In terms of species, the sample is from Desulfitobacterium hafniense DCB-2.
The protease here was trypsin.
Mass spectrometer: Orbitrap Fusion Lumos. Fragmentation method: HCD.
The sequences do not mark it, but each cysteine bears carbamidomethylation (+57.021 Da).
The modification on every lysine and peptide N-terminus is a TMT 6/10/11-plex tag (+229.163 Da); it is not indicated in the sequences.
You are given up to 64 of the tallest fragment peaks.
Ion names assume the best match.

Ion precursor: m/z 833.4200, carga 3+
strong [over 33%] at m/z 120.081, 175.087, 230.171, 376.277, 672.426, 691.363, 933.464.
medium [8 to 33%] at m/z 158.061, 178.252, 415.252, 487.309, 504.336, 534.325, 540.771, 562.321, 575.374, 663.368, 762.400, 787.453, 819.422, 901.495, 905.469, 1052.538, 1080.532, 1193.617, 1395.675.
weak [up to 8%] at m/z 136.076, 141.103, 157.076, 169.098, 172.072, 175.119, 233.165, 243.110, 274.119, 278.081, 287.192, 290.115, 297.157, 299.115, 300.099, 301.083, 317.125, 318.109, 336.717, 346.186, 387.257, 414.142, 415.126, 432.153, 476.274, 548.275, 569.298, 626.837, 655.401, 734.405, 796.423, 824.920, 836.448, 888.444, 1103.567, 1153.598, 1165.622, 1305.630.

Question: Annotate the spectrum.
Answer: 376.277: y1 +K | 504.336: y2 +Q | 575.374: y3 +A | 672.426: y4 +P | 336.717: y4(2+) | 787.453: y5 +D | 901.495: y6 +N | 1103.567: y7 +W(+15.99) | 1305.630: y9 +SD | 287.192: b1 +G | 415.252: b2 +Q | 562.321: b3 +F | 691.363: b4 +E | 762.400: b5 +A | 819.422: b6 +G | 933.464: b7 +N | 1080.532: b8 +F | 1193.617: b9 +L | 1395.675: b11 +SD | 487.309: y2-NH3 | 655.401: y4-NH3 | 387.257: a2 | 534.325: a3 | 663.368: a4 | 734.405: a5 | 905.469: a7 | 1052.538: a8 | 1165.622: a9 | 141.103: int PA-CO | 169.098: int PA | 172.072: int GN | 243.110: int AGN | 290.115: int DW(+15.99)-CO | 297.157: int PAQ | 317.125: int W(+15.99)N | 318.109: int DW(+15.99) | 432.153: int DW(+15.99)N | 120.081: imm F | 230.171: intact tag

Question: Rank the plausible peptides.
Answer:
* GQFEAGNFLSDW(+15.99)NDPAQK (confidence 0.90)

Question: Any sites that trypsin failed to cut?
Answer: No, none.

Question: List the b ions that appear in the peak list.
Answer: b1, b2, b3, b4, b5, b6, b7, b8, b9 and b11.

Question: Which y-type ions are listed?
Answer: y1, y2, y3, y4, y5, y6, y7 and y9.

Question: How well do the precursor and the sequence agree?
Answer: Computed m/z 833.4166, giving +4.1 ppm error.